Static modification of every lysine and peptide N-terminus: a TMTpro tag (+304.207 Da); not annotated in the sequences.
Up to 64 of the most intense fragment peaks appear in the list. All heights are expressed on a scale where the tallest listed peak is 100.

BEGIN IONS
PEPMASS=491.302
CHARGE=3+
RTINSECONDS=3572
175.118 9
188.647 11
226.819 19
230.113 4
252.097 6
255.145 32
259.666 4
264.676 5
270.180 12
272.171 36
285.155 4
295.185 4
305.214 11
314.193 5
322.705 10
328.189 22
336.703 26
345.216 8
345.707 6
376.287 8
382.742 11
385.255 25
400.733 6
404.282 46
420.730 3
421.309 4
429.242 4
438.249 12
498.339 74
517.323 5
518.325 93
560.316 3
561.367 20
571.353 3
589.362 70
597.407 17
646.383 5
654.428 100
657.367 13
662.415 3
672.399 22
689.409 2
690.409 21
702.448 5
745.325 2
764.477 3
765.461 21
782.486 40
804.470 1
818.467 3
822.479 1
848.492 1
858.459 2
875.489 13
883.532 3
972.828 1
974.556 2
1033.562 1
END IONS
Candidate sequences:
#1 VNATQGVIIPR (99%)
PTMs: only the fixed ones
Intensity explained: 77%
Bonds covered: 10 of 10
Source protein: Beta sliding clamp (dnaN, Q6MRS0)
Stretches of unproven order: none
Interpreted peaks: y1+ 175.118, int. TQ 230.113, y2-NH3+ 255.145, int. GVI 270.180, y2+ 272.171, int. QGV 285.155, y8+++ 295.185, cleaved tag 305.214, a1+ 376.287, y3+ 385.255, b1+ 404.282, y4+ 498.339, b2+ 518.325, a3+ 561.367, b3-H2O+ 571.353, b3+ 589.362, y5+ 597.407, y6+ 654.428, a4+ 662.415, b4-H2O+ 672.399, b4+ 690.409, y7-NH3+ 765.461, y7+ 782.486, b5+ 818.467, b6-NH3+ 858.459, b6+ 875.489, y8+ 883.532, b7+ 974.556

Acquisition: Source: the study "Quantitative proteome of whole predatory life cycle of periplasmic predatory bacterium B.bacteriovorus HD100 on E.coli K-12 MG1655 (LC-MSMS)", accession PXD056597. Sample source (organism): Bdellovibrio bacteriovorus HD100. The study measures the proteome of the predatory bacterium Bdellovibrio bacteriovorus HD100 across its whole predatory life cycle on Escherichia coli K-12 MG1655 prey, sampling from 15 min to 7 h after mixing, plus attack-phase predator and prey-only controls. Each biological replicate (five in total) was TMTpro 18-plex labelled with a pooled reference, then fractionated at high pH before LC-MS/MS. Sample details: strain: HD100 and K-12 MG1655; material: cell pellet; genotype: wild type; medium: Ca/HEPES buffer. Enzyme used for proteolysis: trypsin. Instrument = Orbitrap Fusion Lumos.